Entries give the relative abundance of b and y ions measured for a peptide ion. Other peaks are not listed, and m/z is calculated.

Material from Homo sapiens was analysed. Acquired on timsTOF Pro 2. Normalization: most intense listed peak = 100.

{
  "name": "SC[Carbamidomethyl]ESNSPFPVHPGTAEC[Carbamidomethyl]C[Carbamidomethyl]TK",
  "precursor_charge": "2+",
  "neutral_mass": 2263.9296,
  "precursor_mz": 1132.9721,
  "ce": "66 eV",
  "ions": [[248.07, 69, "b(2)"], [377.11, 83, "b(3)"], [408.19, 62, "y(3)"], [464.14, 37, "b(4)"], [568.22, 22, "y(4)"], [578.19, 29, "b(5)"], [665.22, 49, "b(6)"], [697.26, 37, "y(5)"], [762.27, 31, "b(7)"], [768.30, 79, "y(6)"], [869.35, 46, "y(7)"], [909.34, 36, "b(8)"], [926.37, 18, "y(8)"], [1006.39, 27, "b(9)"], [1023.42, 100, "y(9)"], [1105.46, 63, "b(10)"], [1160.48, 52, "y(10)"], [1242.52, 49, "b(11)"], [1259.55, 64, "y(11)"], [1339.57, 33, "b(12)"], [1356.60, 79, "y(12)"], [1503.67, 15, "y(13)"], [1568.68, 24, "b(15)"], [1600.72, 22, "y(14)"], [1687.76, 46, "y(15)"], [1697.72, 18, "b(16)"], [1801.80, 7, "y(16)"], [1888.83, 10, "y(17)"]]
}

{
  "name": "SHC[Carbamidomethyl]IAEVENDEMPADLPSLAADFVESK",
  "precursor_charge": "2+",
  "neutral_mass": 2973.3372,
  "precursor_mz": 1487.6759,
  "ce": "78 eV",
  "ions": [[225.10, 100, "b(2)"], [385.13, 74, "b(3)"], [462.26, 81, "y(4)"], [498.21, 27, "b(4)"], [569.25, 53, "b(5)"], [609.32, 62, "y(5)"], [698.29, 41, "b(6)"], [724.35, 50, "y(6)"], [795.39, 46, "y(7)"], [797.36, 45, "b(7)"], [866.43, 54, "y(8)"], [926.40, 30, "b(8)"], [979.51, 36, "y(9)"], [1040.45, 22, "b(9)"], [1066.54, 9, "y(10)"], [1155.47, 42, "b(10)"], [1163.59, 67, "y(11)"], [1276.68, 60, "y(12)"], [1284.52, 69, "b(11)"], [1391.71, 10, "y(13)"], [1415.56, 62, "b(12)"], [1462.74, 46, "y(14)"], [1512.61, 9, "b(13)"], [1559.80, 38, "y(15)"], [1690.84, 29, "y(16)"], [1698.67, 54, "b(15)"], [1811.76, 54, "b(16)"], [1908.81, 18, "b(17)"]]
}

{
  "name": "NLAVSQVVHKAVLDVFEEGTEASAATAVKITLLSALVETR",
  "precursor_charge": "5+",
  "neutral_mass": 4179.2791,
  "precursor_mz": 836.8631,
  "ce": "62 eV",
  "ions": [[276.17, 100, "y(2)"], [299.17, 10, "b(3)"], [398.24, 49, "b(4)"], [405.21, 40, "y(3)"], [485.27, 22, "b(5)"], [504.28, 41, "y(4)"], [613.33, 21, "b(6)"], [617.36, 68, "y(5)"], [680.41, 42, "b(13)^2"], [688.40, 43, "y(6)"], [712.40, 69, "b(7)"], [775.43, 95, "y(7)"], [787.46, 58, "b(15)^2"], [811.47, 50, "b(8)"], [843.51, 53, "y(16)^2"], [888.51, 83, "y(8)"], [925.51, 41, "b(17)^2"], [1001.60, 74, "y(9)"], [1018.54, 71, "b(19)^2"], [1076.62, 45, "b(10)"], [1101.62, 41, "y(22)^2"], [1102.65, 48, "y(10)"], [1133.59, 54, "b(21)^2"], [1169.11, 46, "b(22)^2"], [1212.62, 49, "b(23)^2"], [1215.73, 59, "y(11)"], [1230.66, 42, "y(24)^2"], [1246.73, 42, "b(12)"], [1343.83, 88, "y(12)"], [1353.73, 36, "y(26)^2"], [1359.81, 51, "b(13)"], [1442.89, 9, "y(13)"], [1474.84, 47, "b(14)"], [1513.93, 28, "y(14)"], [1614.98, 12, "y(15)"], [1757.05, 21, "y(17)"], [1844.09, 37, "y(18)"]]
}

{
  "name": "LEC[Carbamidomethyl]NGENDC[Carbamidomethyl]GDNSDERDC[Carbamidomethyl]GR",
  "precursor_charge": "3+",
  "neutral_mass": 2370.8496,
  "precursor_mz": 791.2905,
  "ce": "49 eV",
  "ions": [[554.73, 77, "y(9)^2"], [640.75, 56, "y(11)^2"], [663.30, 37, "y(5)"], [703.27, 17, "b(6)"], [720.76, 84, "y(12)^2"], [778.28, 17, "y(13)^2"], [792.34, 30, "y(6)"], [835.30, 95, "y(14)^2"], [899.82, 70, "y(15)^2"], [907.37, 9, "y(7)"], [928.33, 100, "y(16)^2"], [933.34, 71, "b(16)^2"], [985.35, 100, "y(17)^2"], [990.85, 85, "b(17)^2"], [994.40, 10, "y(8)"], [1065.37, 71, "y(18)^2"], [1070.87, 63, "b(18)^2"], [1108.44, 30, "y(9)"], [1129.89, 48, "y(19)^2"], [1223.47, 17, "y(10)"], [1264.42, 41, "b(11)"], [1378.46, 31, "b(12)"], [1465.50, 19, "b(13)"], [1580.52, 40, "b(14)"]]
}

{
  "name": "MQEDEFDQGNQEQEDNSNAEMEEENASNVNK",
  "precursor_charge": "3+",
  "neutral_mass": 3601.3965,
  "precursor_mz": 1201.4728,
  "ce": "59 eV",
  "ions": [[261.16, 45, "y(2)"], [389.15, 37, "b(3)"], [474.27, 28, "y(4)"], [504.18, 34, "b(4)"], [561.30, 100, "y(5)"], [632.34, 14, "y(6)"], [632.78, 63, "y(11)^2"], [633.22, 54, "b(5)"], [746.38, 33, "y(7)"], [780.29, 37, "b(6)"], [875.42, 36, "y(8)"], [890.38, 34, "y(16)^2"], [895.31, 41, "b(7)"], [1004.46, 40, "y(9)"], [1023.37, 40, "b(8)"], [1076.44, 39, "y(19)^2"], [1080.39, 46, "b(9)"], [1133.51, 69, "y(10)"], [1140.96, 37, "y(20)^2"], [1194.44, 23, "b(10)"], [1204.99, 25, "y(21)^2"], [1264.55, 39, "y(11)"], [1290.52, 38, "y(23)^2"], [1322.50, 24, "b(11)"], [1393.59, 67, "y(12)"], [1412.07, 50, "y(25)^2"], [1451.54, 25, "b(12)"], [1464.63, 34, "y(13)"], [1578.67, 27, "y(14)"], [1579.60, 27, "b(13)"], [1665.70, 6, "y(15)"], [1708.64, 20, "b(14)"], [1894.77, 5, "y(17)"]]
}

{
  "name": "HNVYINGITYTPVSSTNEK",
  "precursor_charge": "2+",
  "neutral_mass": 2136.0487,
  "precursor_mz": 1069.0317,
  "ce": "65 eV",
  "ions": [[514.24, 27, "b(4)"], [578.28, 52, "y(5)"], [627.32, 51, "b(5)"], [665.31, 100, "y(6)"], [741.37, 30, "b(6)"], [798.39, 31, "b(7)"], [861.43, 58, "y(8)"], [911.47, 45, "b(8)"], [962.48, 88, "y(9)"], [1396.70, 18, "y(13)"]]
}

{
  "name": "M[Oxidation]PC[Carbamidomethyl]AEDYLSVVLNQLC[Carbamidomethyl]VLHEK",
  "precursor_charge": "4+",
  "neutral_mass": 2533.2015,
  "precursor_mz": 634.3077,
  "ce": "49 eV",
  "ions": [[245.10, 50, "b(2)"], [405.13, 56, "b(3)"], [413.21, 64, "y(3)"], [476.16, 72, "b(4)"], [526.30, 91, "y(4)"], [605.21, 66, "b(5)"], [625.37, 71, "y(5)"], [627.34, 70, "y(10)^2"], [720.23, 48, "b(6)"], [726.41, 60, "y(12)^2"], [785.40, 59, "y(6)"], [883.30, 24, "b(7)"], [898.48, 68, "y(7)"], [1026.54, 31, "y(8)"], [1140.58, 100, "y(9)"], [1253.67, 100, "y(10)"]]
}